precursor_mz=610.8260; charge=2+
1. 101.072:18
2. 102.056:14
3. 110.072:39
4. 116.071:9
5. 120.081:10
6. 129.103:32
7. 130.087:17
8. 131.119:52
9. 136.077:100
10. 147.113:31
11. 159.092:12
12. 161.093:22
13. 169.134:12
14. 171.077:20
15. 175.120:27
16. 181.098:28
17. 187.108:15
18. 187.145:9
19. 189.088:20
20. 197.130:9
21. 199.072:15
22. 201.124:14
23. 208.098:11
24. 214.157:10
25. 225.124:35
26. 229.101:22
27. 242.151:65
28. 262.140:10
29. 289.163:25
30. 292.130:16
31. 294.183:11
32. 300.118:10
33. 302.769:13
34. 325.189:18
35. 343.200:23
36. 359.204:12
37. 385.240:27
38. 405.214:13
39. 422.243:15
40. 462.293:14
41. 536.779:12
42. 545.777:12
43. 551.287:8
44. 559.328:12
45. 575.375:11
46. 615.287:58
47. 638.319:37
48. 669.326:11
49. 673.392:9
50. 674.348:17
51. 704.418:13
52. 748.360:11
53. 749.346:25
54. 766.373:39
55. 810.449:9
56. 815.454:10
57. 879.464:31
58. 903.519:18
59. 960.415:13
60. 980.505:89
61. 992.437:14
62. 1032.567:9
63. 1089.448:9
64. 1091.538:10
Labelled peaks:
147.113,y1 +K
462.293,y4 +TTI
575.375,y5 +L
704.418,y6 +E
903.519,y8 +AQ
1032.567,y9 +E
189.088,b2 +TS
129.103,y1-H2O
130.087,y1-NH3
815.454,y7-NH3
551.287,y10-H2O++
171.077,b2-H2O
300.118,b3-H2O
161.093,a2
101.072,imm Q
102.056,imm E
Putative peptide: TSEAQELTTIK (0.90)
Molecular formula: C51H89N13O21; Calculated monoisotopic mass: 1219.6296 Da; Error: +6.4 ppm; Intensity explained: 20%; Bonds covered: 6 of 10; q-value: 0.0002

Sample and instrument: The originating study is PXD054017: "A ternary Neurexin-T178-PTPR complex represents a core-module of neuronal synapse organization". The study covers Mus musculus and Rattus norvegicus. Digestion of the proteins employed trypsin. Fragmented using HCD.